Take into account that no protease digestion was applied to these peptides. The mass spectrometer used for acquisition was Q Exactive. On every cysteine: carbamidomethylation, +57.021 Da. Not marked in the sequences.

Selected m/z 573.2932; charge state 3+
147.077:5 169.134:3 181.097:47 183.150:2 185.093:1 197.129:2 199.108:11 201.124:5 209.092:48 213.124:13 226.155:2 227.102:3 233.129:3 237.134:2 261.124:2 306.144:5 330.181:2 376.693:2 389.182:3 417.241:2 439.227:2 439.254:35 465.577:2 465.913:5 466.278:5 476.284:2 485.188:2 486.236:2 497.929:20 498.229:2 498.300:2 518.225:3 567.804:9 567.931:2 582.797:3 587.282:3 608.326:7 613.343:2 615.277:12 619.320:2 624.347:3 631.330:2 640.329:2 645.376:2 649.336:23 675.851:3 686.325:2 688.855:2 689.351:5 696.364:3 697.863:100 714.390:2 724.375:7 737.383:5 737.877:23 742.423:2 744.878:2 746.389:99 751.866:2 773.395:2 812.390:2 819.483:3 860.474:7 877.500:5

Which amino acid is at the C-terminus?
That is proline (P).

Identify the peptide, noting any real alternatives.
  EPPPYQEPRPRGTPP	secure

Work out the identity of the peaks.
199.108 -> a2, 209.092 -> b2-H2O, 213.124 -> y2, 227.102 -> b2, 233.129 -> PY-CO internal, 261.124 -> PY internal, 306.144 -> b3-H2O, 389.182 -> PYQ internal, 439.254 -> y8²⁺, 465.577 -> y12³⁺, 486.236 -> PPYQ internal, 497.929 -> y13³⁺, 518.225 -> PYQE internal, 567.804 -> y10²⁺, 587.282 -> b10-H2O²⁺, 615.277 -> PPYQE internal, 624.347 -> y6, 640.329 -> y11-H2O²⁺, 649.336 -> y11²⁺, 688.855 -> y12-H2O²⁺, 689.351 -> y12-NH3²⁺, 697.863 -> y12²⁺, 737.383 -> y13-H2O²⁺, 737.877 -> y13-NH3²⁺, 746.389 -> y13²⁺, 860.474 -> y8-NH3, 877.500 -> y8